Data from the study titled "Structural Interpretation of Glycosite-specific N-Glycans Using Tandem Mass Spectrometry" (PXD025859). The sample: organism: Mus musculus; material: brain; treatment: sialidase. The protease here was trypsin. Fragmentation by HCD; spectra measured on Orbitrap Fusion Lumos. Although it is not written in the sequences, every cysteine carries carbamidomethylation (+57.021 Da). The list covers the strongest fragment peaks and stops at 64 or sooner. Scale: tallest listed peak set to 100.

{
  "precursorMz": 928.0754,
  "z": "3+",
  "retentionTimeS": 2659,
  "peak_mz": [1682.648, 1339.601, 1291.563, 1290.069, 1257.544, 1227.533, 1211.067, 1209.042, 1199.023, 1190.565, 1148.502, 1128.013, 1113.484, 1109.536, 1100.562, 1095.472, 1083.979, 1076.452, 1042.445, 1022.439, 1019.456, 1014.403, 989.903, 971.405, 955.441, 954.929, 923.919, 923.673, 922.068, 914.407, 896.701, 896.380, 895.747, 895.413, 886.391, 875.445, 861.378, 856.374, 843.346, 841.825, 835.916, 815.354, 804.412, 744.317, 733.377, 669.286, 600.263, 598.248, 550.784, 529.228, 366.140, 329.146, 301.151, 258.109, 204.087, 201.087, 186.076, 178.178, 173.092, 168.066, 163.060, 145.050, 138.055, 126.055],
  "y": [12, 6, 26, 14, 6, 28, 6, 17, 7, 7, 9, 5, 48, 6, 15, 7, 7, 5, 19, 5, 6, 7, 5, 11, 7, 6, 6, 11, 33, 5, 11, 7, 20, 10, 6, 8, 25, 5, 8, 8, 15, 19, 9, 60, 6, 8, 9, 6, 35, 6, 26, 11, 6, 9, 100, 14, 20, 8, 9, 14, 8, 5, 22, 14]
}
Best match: AEGAGTEEEGT[Phospho]PKESEPQAAADATEVK
Confidence: 0.95
Other candidates: none found
Share of listed intensity explained: 39%
Bonds covered: 13 of 26
Protein match: Brain acid soluble protein 1 (Basp1, Q91XV3)
Measured neutral mass: 2781.204 Da
Residues whose order the peaks leave open: A1-E2, G10-T11, P12-E16, P17-Q18, A21-K27
Assigned peaks: 173.092 [a2], 201.087 [b2], 258.109 [b3], 301.151 [a4], 329.146 [b4], 550.784 [y11^2], 598.248 [b7-H2O], 733.377 [y7], 804.412 [y8], 835.916 [y16^2], 841.825 [b16^2], 861.378 [y25^3], 875.445 [y9], 895.413 [parent-H3PO4^3], 895.747 [parent-H3PO4^3 M+1], 922.068 [parent-H2O^3], 954.929 [y18^2], 989.903 [b19^2], 1014.403 [b11-H3PO4], 1019.456 [y19^2], 1083.979 [y20^2], 1100.562 [y11], 1148.502 [y21^2], 1199.023 [y22^2], 1227.533 [y23^2], 1291.563 [y25^2], 1682.648 [b16]